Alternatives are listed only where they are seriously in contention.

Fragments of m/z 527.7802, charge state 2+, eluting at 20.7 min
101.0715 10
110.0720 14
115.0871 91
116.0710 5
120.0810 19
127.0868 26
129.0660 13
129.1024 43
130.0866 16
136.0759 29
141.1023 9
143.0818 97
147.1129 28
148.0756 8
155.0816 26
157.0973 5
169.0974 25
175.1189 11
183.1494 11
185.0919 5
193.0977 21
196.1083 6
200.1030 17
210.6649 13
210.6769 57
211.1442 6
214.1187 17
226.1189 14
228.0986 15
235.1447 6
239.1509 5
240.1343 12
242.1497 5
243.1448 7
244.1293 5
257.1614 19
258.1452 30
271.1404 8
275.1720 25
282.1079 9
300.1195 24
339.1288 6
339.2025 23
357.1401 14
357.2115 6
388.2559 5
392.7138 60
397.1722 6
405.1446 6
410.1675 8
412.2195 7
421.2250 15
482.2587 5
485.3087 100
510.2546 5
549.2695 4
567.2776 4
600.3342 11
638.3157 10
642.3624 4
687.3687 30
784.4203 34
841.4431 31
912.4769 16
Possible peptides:
1) AAAGPSDPIQK (0.99)
Molecular formula: C45H75N13O16 | Share of listed intensity explained: 76% | Neutral mass: 1053.546 Da
Explained peaks: 147.1129 y1, 275.1720 y2, 388.2559 y3, 485.3087 y4, 600.3342 y5, 687.3687 y6, 784.4203 y7, 392.7138 y7 2+, 841.4431 y8, 421.2250 y8 2+, 912.4769 y9, 143.0818 b2, 214.1187 b3, 271.1404 b4, 129.1024 y1-H2O, 130.0866 y1-NH3, 257.1614 y2-H2O, 258.1452 y2-NH3, 412.2195 y8-H2O 2+, 196.1083 b3-H2O, 115.0871 a2, 243.1448 a4, 127.0868 GP-CO internal, 129.0660 AG internal, 155.0816 GP internal, 157.0973 PS-CO internal, 183.1494 PI-CO internal, 185.0919 PS internal, 200.1030 AAG internal, 211.1442 PI internal, 226.1189 AGP internal, 242.1497 IQ internal, 282.1079 PSD-H2O internal, 300.1195 PSD internal, 339.2025 PIQ internal, 357.1401 GPSD internal, 397.1722 PSDP internal, 510.2546 PSDPI internal, 638.3157 PSDPIQ internal, 101.0715 immonium Q

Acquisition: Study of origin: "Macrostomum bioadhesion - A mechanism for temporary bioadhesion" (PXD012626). The sample was taken from Macrostomum lignano. Sample conditions: strain: DV1. Proteolysis was carried out with trypsin. The instrument was Q Exactive, and the fragmentation method was HCD.